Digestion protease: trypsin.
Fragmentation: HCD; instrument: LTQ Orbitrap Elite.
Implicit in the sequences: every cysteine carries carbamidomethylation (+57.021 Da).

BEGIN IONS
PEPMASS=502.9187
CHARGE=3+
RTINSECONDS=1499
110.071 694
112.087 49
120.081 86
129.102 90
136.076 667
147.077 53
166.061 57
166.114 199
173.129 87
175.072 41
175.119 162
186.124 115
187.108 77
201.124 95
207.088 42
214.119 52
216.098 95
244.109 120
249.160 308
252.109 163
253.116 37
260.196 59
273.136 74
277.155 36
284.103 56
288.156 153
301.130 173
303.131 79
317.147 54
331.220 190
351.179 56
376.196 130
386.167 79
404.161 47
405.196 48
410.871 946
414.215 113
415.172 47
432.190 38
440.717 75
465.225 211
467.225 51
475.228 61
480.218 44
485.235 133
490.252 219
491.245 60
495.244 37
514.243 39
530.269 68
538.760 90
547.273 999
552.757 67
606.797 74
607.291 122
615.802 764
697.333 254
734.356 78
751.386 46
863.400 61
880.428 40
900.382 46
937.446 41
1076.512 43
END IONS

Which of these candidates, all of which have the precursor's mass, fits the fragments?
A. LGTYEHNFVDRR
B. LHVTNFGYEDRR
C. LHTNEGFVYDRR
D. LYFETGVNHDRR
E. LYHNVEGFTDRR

The answer is E. Matched b and y fragment ions: 4 for A, 4 for B, 4 for C, 6 for D and 13 for E.

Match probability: 0.99
Peak identities: 110.071 imm(H), 112.087 imm(R-NH3), 120.081 imm(F), 136.076 imm(Y), 166.114 y2++, 175.119 y1+, 186.124 int. NV-CO, 214.119 int. NV, 249.160 a2+, 252.109 int. HN, 273.136 int. YH-CO, 277.155 b2+, 301.130 int. YH, 331.220 y2+, 351.179 int. HNV, 376.196 y6++, 410.871 y10+++, 414.215 b3+, 415.172 int. YHN, 440.717 y7++, 465.225 y11+++, 480.218 int. HNVE, 490.252 y8++, 514.243 int. YHNV, 530.269 y4-NH3+, 538.760 y9-NH3++, 547.273 y9++, 606.797 y10-H2O++, 607.291 y10-NH3++, 615.802 y10++, 697.333 y11++, 734.356 y6-NH3+, 751.386 y6+, 863.400 y7-NH3+, 880.428 y7+, 1076.512 y9-NH3+